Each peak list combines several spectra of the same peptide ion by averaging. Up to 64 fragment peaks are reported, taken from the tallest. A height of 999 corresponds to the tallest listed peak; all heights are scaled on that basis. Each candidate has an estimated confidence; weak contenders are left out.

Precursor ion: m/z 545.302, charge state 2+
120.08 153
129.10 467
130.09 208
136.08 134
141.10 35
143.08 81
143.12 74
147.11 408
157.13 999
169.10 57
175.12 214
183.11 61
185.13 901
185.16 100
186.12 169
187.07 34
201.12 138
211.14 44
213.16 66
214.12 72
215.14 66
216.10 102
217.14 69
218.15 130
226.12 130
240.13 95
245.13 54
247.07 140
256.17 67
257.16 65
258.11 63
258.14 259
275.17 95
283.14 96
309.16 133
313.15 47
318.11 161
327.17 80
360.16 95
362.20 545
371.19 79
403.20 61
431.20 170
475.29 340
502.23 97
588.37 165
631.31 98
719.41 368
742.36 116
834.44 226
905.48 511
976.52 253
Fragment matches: y1 at 147.11, y2 at 275.17, y3 at 362.20, y4 at 475.29, y5 at 588.37, y6 at 719.41, y7 at 834.44, y8 at 905.48, y9 at 976.52, b2 at 185.13, b3 at 256.17, b4 at 371.19, b5 at 502.23, y1-H2O at 129.10, y1-NH3 at 130.09, y2-H2O at 257.16, y2-NH3 at 258.14, a2 at 157.13, AA internal at 143.08, IS-H2O internal at 183.11, AD internal at 187.07, IS internal at 201.12, SQ internal at 216.10, MI-CO internal at 217.14, MI internal at 245.13, DM internal at 247.07, AAD internal at 258.11, ADM internal at 318.11, DMI internal at 360.16, ADMI internal at 431.20
Proposed peptide: LAADMIISQK
ID confidence: confident
Modified residues: none; Molecular formula: C47H84N12O15S; Intensity explained: 77%; Bond coverage: 9 of 9

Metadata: Source species: Escherichia coli. Peptides were fragmented with HCD.